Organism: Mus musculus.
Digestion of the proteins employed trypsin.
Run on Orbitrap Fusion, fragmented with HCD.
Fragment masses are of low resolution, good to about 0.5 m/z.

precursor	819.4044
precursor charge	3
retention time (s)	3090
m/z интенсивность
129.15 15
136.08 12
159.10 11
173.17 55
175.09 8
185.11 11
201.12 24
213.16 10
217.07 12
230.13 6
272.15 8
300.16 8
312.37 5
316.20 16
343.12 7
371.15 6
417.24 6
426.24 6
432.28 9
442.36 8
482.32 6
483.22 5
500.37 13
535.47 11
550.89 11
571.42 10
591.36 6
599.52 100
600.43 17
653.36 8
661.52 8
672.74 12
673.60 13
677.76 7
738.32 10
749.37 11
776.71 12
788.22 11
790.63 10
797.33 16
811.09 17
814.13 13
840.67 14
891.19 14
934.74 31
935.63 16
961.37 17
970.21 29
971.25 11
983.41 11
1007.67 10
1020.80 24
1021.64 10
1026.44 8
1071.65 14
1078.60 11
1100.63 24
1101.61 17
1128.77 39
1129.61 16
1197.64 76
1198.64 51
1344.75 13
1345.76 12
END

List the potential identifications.
SLDTTASTTAYFPPGATLNDREK
Match probability: 99%
Other contenders: none

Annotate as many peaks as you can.
y3 at 432.28, y5 at 661.52, y10 at 1100.63, y10(2+) at 550.89, y11 at 1197.64, y11(2+) at 599.52, y12 at 1344.75, y15(2+) at 840.67, y16(2+) at 891.19, y17(2+) at 934.74, y18(2+) at 970.21, y19(2+) at 1020.80, y21(2+) at 1128.77, b2 at 201.12, b3 at 316.20, b4 at 417.24, y1-H2O at 129.15, b5-H2O at 500.37, a2 at 173.17, a8 at 749.37, imm Y at 136.08, y10 isotope at 1101.61, y11 isotope at 1198.64, y12 isotope at 1345.76